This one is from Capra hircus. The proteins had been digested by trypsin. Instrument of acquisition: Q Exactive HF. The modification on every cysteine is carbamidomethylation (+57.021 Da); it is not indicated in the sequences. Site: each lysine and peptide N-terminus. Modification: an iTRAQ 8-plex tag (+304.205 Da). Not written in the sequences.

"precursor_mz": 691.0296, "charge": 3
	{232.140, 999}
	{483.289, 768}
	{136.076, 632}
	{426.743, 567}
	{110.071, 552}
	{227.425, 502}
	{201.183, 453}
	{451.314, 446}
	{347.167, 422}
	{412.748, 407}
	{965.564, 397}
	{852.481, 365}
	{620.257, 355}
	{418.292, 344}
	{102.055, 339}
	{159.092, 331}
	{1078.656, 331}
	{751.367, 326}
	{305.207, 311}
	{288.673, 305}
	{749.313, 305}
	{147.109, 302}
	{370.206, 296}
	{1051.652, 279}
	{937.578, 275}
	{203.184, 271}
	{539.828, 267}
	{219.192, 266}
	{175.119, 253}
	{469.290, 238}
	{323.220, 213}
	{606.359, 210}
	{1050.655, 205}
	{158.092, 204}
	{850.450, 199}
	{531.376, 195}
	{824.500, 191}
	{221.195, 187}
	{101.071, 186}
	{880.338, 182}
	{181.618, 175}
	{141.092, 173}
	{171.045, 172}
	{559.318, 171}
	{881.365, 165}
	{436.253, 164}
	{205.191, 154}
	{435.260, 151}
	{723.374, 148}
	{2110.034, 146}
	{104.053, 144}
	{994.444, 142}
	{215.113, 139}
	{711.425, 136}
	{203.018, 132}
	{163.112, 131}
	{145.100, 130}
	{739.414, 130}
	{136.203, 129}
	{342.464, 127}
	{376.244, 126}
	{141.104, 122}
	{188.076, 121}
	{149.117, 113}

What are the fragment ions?
175.119 -> y(1)+, 232.140 -> y(2)+, 347.167 -> y(3)+, 620.257 -> y(6)+, 749.313 -> y(7)+, 880.338 -> y(8)+, 288.673 -> b(2)++, 739.414 -> b(3)+, 370.206 -> b(3)++, 852.481 -> b(4)+, 426.743 -> b(4)++, 965.564 -> b(5)+, 483.289 -> b(5)++, 1078.656 -> b(6)+, 539.828 -> b(6)++, 158.092 -> y(1)-NH3+, 215.113 -> y(2)-NH3+, 559.318 -> b(2)-NH3+, 937.578 -> a(5)+, 1050.655 -> a(6)+, 102.055 -> immonium E, 104.053 -> immonium M, 136.076 -> immonium Y

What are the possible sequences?
1. RDYLLLLMEGTDDGR: secure, 99%